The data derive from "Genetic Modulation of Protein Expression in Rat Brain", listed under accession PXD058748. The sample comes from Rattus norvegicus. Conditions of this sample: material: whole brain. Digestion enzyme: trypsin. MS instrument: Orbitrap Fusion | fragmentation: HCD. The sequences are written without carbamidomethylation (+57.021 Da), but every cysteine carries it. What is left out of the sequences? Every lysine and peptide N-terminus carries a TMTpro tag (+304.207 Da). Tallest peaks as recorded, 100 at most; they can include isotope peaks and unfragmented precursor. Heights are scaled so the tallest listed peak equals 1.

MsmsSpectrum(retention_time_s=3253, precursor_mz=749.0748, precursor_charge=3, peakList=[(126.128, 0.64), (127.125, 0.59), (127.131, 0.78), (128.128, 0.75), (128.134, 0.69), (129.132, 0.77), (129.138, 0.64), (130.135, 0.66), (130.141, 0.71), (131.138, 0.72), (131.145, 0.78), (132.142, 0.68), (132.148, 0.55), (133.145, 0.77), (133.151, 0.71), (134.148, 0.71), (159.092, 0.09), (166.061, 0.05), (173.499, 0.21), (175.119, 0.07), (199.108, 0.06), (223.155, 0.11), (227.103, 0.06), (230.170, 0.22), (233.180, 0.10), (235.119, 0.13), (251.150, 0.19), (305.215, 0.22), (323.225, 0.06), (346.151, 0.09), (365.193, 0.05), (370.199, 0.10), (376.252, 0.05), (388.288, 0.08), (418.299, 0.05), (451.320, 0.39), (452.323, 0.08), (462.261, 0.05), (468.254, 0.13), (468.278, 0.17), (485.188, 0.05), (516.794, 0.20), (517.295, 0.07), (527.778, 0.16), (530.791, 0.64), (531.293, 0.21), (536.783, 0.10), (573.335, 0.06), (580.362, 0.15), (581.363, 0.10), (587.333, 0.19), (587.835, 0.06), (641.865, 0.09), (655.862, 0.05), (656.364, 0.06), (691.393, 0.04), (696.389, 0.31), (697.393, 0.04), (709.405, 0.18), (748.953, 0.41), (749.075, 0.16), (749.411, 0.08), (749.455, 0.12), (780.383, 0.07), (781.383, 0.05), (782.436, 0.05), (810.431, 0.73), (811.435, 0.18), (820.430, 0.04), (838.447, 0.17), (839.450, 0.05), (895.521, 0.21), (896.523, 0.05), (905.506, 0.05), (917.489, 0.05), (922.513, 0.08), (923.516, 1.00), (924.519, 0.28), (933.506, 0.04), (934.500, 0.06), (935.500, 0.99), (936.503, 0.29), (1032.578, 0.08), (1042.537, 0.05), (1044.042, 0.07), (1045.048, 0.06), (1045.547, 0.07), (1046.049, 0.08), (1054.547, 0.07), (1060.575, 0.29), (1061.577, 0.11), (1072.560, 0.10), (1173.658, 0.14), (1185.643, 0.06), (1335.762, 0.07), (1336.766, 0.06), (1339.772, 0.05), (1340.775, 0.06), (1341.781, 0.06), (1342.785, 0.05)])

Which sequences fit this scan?
1) YLDNIHLHPEEEK (confidence 99%)

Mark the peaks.
b5 = 923.516, y5 = 935.500, reporter = 127.131, reporter = 131.145, reporter = 133.145, reporter = 129.132, reporter = 128.128, b4 = 810.431, reporter = 131.138, reporter = 134.148, reporter = 130.141, reporter = 133.151, reporter = 128.134, reporter = 132.142, reporter = 130.135, reporter = 126.128, b6^2 = 530.791, reporter = 129.138, reporter = 127.125, reporter = 132.148, y1 = 451.320, b3 = 696.389, y5+i = 936.503, b6 = 1060.575, b5+i = 924.519, whole tag = 305.215, a5 = 895.521, b6^2+i = 531.293, int(IH) = 251.150, b7^2 = 587.333, b4+i = 811.435, y3 = 709.405, b1 = 468.278, y4 = 838.447, y6-18^2 = 527.778, prec^3 = 749.075, y2 = 580.362, b7 = 1173.658, y5^2 = 468.254, int(HP) = 235.119, int(IH-28) = 223.155, b6+i = 1061.577, y6 = 1072.560, y2+i = 581.363, y6^2 = 536.783, prec^3+i = 749.411, a6 = 1032.578, y1+i = 452.323, y6-18 = 1054.547, int(PE) = 227.103, y7 = 1185.643, b8^2+i = 656.364, b7^2+i = 587.835, int(PE-28) = 199.108, int(PEEE) = 485.188, a5+i = 896.523, a4 = 782.436, y4+i = 839.450, b8^2 = 655.862, y5-18 = 917.489, int(NIH) = 365.193, b5-18 = 905.506, y3-18 = 691.393, b3+i = 697.393, y4-18 = 820.430